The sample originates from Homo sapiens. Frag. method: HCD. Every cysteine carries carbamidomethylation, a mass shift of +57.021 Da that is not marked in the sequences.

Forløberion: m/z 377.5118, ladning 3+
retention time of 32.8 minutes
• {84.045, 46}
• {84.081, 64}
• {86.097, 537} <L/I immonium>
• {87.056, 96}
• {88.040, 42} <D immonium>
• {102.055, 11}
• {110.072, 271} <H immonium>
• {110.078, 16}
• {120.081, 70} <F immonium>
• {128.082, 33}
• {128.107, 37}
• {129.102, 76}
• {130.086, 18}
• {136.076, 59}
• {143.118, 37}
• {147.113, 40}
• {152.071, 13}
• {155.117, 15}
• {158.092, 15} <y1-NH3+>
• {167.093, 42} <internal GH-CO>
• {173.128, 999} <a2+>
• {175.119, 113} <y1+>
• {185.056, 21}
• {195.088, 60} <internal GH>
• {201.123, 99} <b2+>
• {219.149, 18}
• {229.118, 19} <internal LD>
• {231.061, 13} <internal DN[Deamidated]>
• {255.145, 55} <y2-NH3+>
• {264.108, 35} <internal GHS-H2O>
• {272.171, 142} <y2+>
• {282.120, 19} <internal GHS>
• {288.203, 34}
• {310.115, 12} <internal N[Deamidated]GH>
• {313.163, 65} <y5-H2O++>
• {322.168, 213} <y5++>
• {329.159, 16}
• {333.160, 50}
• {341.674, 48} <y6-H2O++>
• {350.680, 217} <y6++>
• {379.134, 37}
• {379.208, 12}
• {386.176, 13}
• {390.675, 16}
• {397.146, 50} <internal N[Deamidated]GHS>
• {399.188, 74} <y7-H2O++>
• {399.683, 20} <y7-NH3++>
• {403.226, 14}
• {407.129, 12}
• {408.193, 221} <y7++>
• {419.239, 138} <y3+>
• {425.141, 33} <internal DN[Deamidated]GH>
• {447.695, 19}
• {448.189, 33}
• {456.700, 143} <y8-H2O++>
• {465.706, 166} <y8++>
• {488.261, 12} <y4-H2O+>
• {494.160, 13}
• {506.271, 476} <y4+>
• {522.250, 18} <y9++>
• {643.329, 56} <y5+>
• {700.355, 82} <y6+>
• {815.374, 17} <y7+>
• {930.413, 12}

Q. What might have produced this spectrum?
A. SLDN[Deamidated]GHSFPR - near certain, 99%